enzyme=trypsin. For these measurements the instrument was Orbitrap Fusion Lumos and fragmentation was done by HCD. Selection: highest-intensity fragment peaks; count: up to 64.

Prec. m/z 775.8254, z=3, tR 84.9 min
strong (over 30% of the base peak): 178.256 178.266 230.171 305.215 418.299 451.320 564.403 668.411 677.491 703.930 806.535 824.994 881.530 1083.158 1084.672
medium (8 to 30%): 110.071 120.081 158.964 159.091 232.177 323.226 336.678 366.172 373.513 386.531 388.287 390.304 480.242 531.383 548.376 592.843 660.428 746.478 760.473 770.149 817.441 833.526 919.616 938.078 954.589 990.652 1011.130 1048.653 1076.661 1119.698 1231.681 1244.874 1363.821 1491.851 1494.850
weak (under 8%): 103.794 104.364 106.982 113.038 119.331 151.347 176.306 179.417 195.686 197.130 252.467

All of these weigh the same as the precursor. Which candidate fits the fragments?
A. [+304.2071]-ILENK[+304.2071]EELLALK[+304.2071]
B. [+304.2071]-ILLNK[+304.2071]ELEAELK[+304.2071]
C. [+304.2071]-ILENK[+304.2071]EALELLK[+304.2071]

C - [+304.2071]-ILENK[+304.2071]EALELLK[+304.2071]. Totals of matched b and y ions: 12 for A, 8 for B and 18 for C.

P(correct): 0.99
Peaks accounted for: 305.22 is tag ion, 390.30 is a1, 418.30 is b1, 451.32 is y1, 531.38 is b2, 564.40 is y2, 660.43 is b3, 668.41 is b6²⁺, 677.49 is y3, 703.93 is b7²⁺, 746.48 is int K[+304.2071]EAL, 760.47 is b8²⁺, 770.15 is precursor-NH3³⁺, 806.54 is y4, 824.99 is b9²⁺, 833.53 is y9²⁺, 881.53 is b10²⁺, 919.62 is y5, 938.08 is b11²⁺, 954.59 is y11²⁺, 990.65 is y6, 1119.70 is y7